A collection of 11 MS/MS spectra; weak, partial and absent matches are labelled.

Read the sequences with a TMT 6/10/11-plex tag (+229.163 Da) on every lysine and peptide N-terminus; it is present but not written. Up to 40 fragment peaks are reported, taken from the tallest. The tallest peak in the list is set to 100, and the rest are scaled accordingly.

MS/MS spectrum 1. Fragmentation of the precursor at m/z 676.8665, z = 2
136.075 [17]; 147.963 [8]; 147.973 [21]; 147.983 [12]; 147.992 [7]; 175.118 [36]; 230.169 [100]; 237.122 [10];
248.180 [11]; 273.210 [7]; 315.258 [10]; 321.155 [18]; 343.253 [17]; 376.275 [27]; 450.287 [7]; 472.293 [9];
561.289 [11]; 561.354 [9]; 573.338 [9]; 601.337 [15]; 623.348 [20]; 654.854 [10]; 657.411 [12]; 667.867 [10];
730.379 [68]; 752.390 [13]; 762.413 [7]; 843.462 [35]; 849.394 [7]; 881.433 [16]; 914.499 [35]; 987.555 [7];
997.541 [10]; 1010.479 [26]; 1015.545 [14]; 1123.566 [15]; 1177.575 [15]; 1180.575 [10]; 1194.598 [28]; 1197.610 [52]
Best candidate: LEQ[Deamidated]EIATYR, probability 99%
Matched peaks: 136.075 is immonium Y; 175.118 is y1; 230.169 is intact tag; 315.258 is a1; 321.155 is y2-17; 343.253 is b1; 472.293 is b2; 573.338 is a3; 601.337 is b3; 623.348 is y5; 730.379 is b4; 752.390 is y6; 843.462 is b5; 881.433 is y7; 914.499 is b6; 987.555 is a7; 997.541 is b7-18; 1010.479 is y8; 1015.545 is b7

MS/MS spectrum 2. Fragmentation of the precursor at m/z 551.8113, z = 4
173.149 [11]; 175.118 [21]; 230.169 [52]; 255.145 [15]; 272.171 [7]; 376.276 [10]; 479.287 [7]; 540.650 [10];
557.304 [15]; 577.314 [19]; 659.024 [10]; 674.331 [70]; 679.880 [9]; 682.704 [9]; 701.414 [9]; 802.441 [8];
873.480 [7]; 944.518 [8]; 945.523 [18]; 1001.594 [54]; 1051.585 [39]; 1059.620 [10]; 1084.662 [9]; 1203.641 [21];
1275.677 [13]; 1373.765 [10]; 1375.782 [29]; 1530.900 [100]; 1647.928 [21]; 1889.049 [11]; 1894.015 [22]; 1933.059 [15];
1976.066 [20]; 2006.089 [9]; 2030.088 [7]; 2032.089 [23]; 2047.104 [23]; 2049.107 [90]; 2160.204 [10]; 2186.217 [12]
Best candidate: SNQN[Deamidated]GKDSKPSTPR, probability 80%
Matched peaks: 175.118 is y1; 230.169 is intact tag; 255.145 is y2-17; 272.171 is y2; 557.304 is y5; 674.331 is b4; 944.518 is y13^2; 1001.594 is y7; 1203.641 is b7; 1530.900 is y10; 1647.928 is b9; 1933.059 is b12

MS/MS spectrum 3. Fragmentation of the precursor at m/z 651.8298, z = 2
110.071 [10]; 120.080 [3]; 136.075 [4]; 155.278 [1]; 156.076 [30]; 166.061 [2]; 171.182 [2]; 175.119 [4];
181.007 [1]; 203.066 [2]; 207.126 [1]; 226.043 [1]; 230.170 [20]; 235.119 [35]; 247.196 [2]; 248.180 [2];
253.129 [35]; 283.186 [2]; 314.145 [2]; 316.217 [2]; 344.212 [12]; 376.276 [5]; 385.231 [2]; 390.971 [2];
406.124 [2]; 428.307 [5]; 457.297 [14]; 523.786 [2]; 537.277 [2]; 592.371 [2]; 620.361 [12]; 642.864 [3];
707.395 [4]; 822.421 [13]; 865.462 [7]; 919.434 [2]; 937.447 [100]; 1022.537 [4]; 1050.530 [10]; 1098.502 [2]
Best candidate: NLYSDDIPH, probability 99%
Matched peaks: 110.071 is immonium H; 136.075 is immonium Y; 156.076 is y1; 203.066 is int. SD; 230.170 is intact tag; 235.119 is y2-18; 253.129 is y2; 316.217 is a1; 344.212 is b1; 457.297 is b2; 592.371 is a3; 620.361 is b3; 707.395 is b4; 822.421 is b5; 919.434 is b6-18; 937.447 is b6; 1022.537 is a7; 1050.530 is b7

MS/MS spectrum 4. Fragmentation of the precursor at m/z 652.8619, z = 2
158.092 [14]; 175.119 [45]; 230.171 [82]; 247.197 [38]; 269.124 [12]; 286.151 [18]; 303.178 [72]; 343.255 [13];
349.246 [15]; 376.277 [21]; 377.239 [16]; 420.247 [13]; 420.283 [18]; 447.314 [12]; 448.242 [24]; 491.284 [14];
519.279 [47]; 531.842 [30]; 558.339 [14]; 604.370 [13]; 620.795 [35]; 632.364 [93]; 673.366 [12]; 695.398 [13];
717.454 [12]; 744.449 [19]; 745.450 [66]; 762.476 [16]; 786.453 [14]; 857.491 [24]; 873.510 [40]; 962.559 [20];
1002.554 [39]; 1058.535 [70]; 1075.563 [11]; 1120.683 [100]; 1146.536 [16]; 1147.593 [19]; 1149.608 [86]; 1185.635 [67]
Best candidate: W[Dioxidation]ALLQEQR, probability 90%
Matched peaks: 158.092 is y1-17; 175.119 is y1; 230.171 is intact tag; 286.151 is y2-17; 303.178 is y2; 420.247 is a1; 448.242 is b1; 491.284 is a2; 519.279 is b2; 604.370 is a3; 632.364 is b3; 673.366 is y5; 717.454 is a4; 745.450 is b4; 786.453 is y6; 857.491 is y7; 873.510 is b5; 1002.554 is b6

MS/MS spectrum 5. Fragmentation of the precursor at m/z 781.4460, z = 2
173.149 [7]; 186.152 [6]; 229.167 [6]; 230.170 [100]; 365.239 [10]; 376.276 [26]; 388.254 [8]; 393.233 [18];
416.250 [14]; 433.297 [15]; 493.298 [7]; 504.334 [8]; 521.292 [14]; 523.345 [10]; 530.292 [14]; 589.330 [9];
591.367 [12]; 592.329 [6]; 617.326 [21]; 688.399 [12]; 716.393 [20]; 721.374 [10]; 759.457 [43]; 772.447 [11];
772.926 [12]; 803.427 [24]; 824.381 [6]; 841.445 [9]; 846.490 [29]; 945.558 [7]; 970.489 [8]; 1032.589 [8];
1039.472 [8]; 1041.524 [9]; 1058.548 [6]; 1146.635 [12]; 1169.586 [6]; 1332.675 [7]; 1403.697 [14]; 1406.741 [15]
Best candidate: WNSVSPASAGK, probability 90%
Matched peaks: 230.170 is intact tag; 376.276 is y1; 388.254 is a1; 416.250 is b1; 433.297 is y2; 504.334 is y3; 530.292 is b2; 589.330 is a3; 591.367 is y4; 617.326 is b3; 688.399 is a4; 716.393 is b4; 759.457 is y6; 772.926 is precursor-17^2; 803.427 is b5; 846.490 is y7; 945.558 is y8; 1032.589 is y9; 1041.524 is b8-17; 1058.548 is b8; 1146.635 is y10; 1169.586 is b10-17

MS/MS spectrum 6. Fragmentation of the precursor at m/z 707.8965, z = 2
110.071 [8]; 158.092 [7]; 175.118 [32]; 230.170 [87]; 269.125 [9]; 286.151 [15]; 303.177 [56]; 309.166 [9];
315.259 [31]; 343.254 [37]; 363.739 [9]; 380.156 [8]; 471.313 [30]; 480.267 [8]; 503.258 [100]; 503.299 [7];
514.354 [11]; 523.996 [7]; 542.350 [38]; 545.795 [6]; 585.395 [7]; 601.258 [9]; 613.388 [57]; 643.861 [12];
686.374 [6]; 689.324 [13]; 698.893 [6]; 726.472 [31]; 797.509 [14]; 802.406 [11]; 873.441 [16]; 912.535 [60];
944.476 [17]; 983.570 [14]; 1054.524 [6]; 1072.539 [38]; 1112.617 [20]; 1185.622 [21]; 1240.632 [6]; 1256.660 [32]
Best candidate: LQAAIADAEQR, probability 99%
Matched peaks: 158.092 is y1-17; 175.118 is y1; 230.170 is intact tag; 286.151 is y2-17; 303.177 is y2; 315.259 is a1; 343.254 is b1; 471.313 is b2; 503.258 is y4; 514.354 is a3; 542.350 is b3; 585.395 is a4; 601.258 is y5-17; 613.388 is b4; 689.324 is y6; 698.893 is precursor-18^2; 726.472 is b5; 797.509 is b6; 802.406 is y7; 873.441 is y8; 912.535 is b7; 944.476 is y9; 983.570 is b8; 1054.524 is y10-18; 1072.539 is y10; 1112.617 is b9

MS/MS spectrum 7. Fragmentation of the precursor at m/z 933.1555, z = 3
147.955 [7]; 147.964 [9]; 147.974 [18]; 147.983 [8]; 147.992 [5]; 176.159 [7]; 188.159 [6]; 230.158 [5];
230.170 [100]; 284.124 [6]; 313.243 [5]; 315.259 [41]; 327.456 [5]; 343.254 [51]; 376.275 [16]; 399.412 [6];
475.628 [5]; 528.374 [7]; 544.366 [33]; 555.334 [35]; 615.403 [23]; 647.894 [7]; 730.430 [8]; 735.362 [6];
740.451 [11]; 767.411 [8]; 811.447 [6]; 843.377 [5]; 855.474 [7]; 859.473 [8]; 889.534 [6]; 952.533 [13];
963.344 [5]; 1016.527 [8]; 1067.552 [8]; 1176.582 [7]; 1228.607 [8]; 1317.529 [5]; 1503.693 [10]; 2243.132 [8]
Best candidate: IPDPDAVKPDDW[Oxidation]DEDAPAK, probability 75%
Matched peaks: 230.170 is intact tag; 284.124 is int. PDA; 315.259 is a1; 343.254 is b1; 376.275 is y1; 528.374 is int. AVK; 544.366 is y3; 555.334 is b3; 615.403 is y4; 647.894 is b8^2; 730.430 is y5; 740.451 is int. PDAVK; 767.411 is b5; 811.447 is b11^2; 859.473 is y6; 1176.582 is y8; 1503.693 is y11; 2243.132 is y16

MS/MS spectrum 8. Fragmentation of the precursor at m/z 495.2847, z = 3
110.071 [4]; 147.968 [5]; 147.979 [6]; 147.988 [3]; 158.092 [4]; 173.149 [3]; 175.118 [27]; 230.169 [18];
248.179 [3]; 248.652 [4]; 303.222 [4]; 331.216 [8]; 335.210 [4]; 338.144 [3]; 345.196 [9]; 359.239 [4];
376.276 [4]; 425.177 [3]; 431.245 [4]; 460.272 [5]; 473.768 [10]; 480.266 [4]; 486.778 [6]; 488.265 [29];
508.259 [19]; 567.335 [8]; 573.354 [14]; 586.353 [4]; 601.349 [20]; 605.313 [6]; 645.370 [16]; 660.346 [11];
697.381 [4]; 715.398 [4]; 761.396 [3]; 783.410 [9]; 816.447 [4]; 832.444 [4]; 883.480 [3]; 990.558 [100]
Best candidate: GSGGIVSEAHLAR as its M+1 isotope, probability 90%
Matched peaks: 110.071 is immonium H; 158.092 is y1-17; 175.118 is y1; 230.169 is intact tag; 248.652 is y4^2; 338.144 is int. EAH; 359.239 is y3; 425.177 is int. SEAH; 431.245 is b3; 460.272 is a4; 488.265 is b4; 567.335 is y5; 573.354 is a5; 601.349 is b5; 783.410 is y7

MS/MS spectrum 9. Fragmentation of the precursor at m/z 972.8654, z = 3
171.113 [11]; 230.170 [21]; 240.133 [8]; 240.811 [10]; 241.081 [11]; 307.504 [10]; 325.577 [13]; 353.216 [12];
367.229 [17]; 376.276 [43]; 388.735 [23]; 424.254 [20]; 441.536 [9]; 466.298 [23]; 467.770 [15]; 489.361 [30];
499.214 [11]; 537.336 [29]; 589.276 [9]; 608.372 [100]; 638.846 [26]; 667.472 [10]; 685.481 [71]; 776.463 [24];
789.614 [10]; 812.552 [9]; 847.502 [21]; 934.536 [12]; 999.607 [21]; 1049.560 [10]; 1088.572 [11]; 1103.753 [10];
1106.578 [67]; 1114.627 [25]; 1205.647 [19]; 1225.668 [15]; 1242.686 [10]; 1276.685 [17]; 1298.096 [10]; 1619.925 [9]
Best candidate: HVAAPAASDGVAAVEVQN[Deamidated]GQEPVIK, probability 90%
Matched peaks: 171.113 is int. VA; 230.170 is intact tag; 240.133 is int. AAP; 353.216 is b5^2; 367.229 is b1; 376.276 is y1; 388.735 is b6^2; 424.254 is b7^2; 466.298 is b2; 467.770 is b8^2; 489.361 is y2; 499.214 is int. PAASDG; 537.336 is b3; 608.372 is b4; 638.846 is b12^2; 667.472 is y4-18; 685.481 is y4; 776.463 is b6; 847.502 is b7; 934.536 is b8; 999.607 is y7; 1049.560 is b9; 1088.572 is b10-18; 1106.578 is b10; 1114.627 is y8; 1205.647 is b11; 1225.668 is y9-17; 1242.686 is y9; 1276.685 is b12

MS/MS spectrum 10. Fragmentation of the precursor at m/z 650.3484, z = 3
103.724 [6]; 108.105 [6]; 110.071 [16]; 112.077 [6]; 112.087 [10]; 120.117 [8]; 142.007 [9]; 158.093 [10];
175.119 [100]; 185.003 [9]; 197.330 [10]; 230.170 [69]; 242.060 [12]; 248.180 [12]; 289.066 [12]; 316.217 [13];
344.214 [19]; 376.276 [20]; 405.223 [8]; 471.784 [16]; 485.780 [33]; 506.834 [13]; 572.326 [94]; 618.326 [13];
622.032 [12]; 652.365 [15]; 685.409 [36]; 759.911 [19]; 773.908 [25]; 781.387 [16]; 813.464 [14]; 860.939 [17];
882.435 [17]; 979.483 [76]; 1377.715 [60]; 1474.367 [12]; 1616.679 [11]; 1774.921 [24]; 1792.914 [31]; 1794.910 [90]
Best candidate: NLDIERPTYTNLN[Deamidated]R, probability 95%
Matched peaks: 112.087 is immonium R-17; 158.093 is y1-17; 175.119 is y1; 230.170 is intact tag; 316.217 is a1; 344.214 is b1; 485.780 is b6^2; 572.326 is b3; 618.326 is y5; 685.409 is b4; 773.908 is b11^2; 781.387 is y6; 882.435 is y7; 979.483 is y8; 1377.715 is y11; 1774.921 is b13

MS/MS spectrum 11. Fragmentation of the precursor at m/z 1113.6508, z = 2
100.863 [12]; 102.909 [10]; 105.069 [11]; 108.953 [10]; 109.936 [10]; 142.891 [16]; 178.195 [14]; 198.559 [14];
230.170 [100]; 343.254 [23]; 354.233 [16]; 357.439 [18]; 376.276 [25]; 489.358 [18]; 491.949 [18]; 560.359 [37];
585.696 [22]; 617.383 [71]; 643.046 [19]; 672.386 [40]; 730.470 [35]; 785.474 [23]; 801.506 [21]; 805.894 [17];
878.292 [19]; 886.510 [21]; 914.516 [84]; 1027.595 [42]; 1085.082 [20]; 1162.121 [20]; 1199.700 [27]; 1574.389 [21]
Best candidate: LANGSLELPTQAALGPSK as its M+1 isotope, probability 99%
Matched peaks: 230.170 is intact tag; 343.254 is b1; 376.276 is y1; 560.359 is y3; 617.383 is y4; 672.386 is b5; 730.470 is y5; 785.474 is b6; 801.506 is y6; 914.516 is b7; 1027.595 is b8

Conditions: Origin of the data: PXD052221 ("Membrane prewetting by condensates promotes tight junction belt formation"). Sampled organism(s): Canis lupus familiaris. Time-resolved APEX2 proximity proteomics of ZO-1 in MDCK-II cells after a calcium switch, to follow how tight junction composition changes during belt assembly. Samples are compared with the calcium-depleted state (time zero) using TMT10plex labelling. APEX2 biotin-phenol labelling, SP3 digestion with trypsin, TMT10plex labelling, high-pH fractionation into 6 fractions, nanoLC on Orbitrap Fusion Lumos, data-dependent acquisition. The peptides come from proteins digested with trypsin. The measurements were made on Orbitrap Fusion Lumos.